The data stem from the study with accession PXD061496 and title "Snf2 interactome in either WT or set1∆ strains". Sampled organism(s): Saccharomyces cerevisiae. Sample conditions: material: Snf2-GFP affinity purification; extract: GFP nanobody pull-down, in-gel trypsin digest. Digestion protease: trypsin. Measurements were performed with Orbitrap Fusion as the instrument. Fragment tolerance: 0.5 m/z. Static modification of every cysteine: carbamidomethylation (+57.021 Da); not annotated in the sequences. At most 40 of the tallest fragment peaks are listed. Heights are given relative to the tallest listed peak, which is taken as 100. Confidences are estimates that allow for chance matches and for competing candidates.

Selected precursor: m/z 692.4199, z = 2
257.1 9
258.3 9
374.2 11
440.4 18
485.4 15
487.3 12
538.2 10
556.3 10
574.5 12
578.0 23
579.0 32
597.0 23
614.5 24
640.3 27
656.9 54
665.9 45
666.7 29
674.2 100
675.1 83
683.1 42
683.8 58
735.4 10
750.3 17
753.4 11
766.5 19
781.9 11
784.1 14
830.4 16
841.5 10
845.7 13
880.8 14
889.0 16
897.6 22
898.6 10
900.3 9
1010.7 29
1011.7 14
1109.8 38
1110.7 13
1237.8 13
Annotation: 374.2 -> y3+; 485.4 -> b4+; 487.3 -> y4+; 683.8 -> precursor-H2O++; 897.6 -> b7+; 898.6 -> b7+ 13C; 1010.7 -> b8+; 1011.7 -> b8+ 13C; 1237.8 -> b10+
Peptide: IEIEQRKIINK
Confidence: 0.90
Mods: none
Theoretical neutral mass: 1382.8245 Da
Precursor error: +0.5 ppm
Intensity explained: 19%
Bond coverage: 4 of 10
Protein: Ty transcription activator TEC1 (TEC1, P18412)
Residues: 353-363
Taxon: Saccharomyces cerevisiae
Neutral mass: 1382.825 Da